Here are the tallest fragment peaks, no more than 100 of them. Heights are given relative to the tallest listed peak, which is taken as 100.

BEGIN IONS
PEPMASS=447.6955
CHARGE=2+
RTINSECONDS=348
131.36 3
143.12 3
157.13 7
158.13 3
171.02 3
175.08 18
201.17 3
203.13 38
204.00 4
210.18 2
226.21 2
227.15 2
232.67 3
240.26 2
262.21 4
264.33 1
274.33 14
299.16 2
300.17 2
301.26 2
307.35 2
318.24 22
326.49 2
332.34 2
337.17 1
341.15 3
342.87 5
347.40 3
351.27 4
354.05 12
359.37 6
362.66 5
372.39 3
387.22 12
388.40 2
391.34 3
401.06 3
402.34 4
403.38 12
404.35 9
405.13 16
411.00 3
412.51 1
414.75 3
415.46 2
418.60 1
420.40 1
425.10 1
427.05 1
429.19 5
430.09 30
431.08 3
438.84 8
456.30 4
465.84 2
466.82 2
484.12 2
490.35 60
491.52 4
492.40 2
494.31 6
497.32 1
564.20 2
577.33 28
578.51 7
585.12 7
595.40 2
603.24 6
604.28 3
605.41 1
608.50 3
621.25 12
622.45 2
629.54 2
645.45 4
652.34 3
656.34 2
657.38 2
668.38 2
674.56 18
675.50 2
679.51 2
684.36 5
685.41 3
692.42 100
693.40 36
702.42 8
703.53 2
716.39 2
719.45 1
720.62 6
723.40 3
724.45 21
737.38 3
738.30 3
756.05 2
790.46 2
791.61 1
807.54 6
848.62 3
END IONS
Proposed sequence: SDDSSEVR
Match probability: 99%
Mods: none | Molecular formula: C33H55N11O18 | Calculated monoisotopic mass: 893.3727 Da | Mass error: +4.2 ppm | Share of listed intensity explained: 58% | Bonds covered: 6 of 7 | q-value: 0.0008
Peak labels: 175.08: y1 or a2 | 203.13: b2 | 274.33: y2 | 318.24: b3 | 387.22: b4-H2O | 388.40: b4-H2O iso1 | 403.38: y3 | 405.13: b4 | 490.35: y4 | 491.52: y4 iso1 | 577.33: y5 | 578.51: y5 iso1 | 603.24: b6-H2O | 604.28: b6-H2O iso1 | 621.25: b6 | 622.45: b6 iso1 | 692.42: y6 | 693.40: y6 iso1 | 702.42: b7-H2O | 703.53: b7-H2O iso1 | 807.54: y7

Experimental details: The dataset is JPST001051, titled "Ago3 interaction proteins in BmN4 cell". The sample derives from Bombyx mori. Sample details: strain: BmN4; material: cell lysate; extract: anti-Ago3 immunoprecipitate. Proteolysis: trypsin. Instrument: LTQ Orbitrap Velos (fragmentation by CID). Fragment m/z values are accurate only to about 0.5.